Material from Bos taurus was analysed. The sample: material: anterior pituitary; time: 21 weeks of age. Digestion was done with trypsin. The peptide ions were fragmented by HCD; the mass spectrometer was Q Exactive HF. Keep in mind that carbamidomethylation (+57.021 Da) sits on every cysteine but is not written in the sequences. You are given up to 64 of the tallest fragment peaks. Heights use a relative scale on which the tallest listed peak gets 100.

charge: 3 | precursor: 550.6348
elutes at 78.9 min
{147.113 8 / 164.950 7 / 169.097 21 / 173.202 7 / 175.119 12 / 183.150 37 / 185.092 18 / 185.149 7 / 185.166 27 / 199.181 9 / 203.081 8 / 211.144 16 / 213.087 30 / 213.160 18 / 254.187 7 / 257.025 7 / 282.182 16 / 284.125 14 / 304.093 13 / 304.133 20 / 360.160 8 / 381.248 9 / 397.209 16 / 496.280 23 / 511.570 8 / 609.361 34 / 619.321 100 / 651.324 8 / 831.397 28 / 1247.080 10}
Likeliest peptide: VLDPAIPIPDPYSPR
Probability correct: 0.90
Chemical formula: C77H120N18O22
Theoretical neutral mass: 1648.8825 Da
Precursor error: +0.1 ppm
Matched intensity: 75%
Backbone bonds with an ion: 6 of 14
Observed mass: 1648.883 Da
Order not fixed by the main ion series: V1-L2, D3-A5, P7-I8, P9-D10, P11-P14
Fragment ions:
{147.113 8 [unknown] / 164.950 7 [unknown] / 169.097 21 [internal PA] / 173.202 7 [unknown] / 175.119 12 [y_1] / 183.150 37 [internal IP-CO] / 185.092 18 [internal SP] / 185.149 7 [unknown] / 185.166 27 [a_2] / 199.181 9 [unknown] / 203.081 8 [unknown] / 211.144 16 [internal IP] / 213.087 30 [internal DP] / 213.160 18 [b_2] / 254.187 7 [unknown] / 257.025 7 [unknown] / 282.182 16 [internal PAI] / 284.125 14 [internal DPA] / 304.093 13 [unknown] / 304.133 20 [unknown] / 360.160 8 [unknown] / 381.248 9 [unknown] / 397.209 16 [internal LDPA] / 496.280 23 [b_5] / 511.570 8 [unknown] / 609.361 34 [b_6] / 619.321 100 [y_5] / 651.324 8 [unknown] / 831.397 28 [y_7] / 1247.080 10 [unknown]}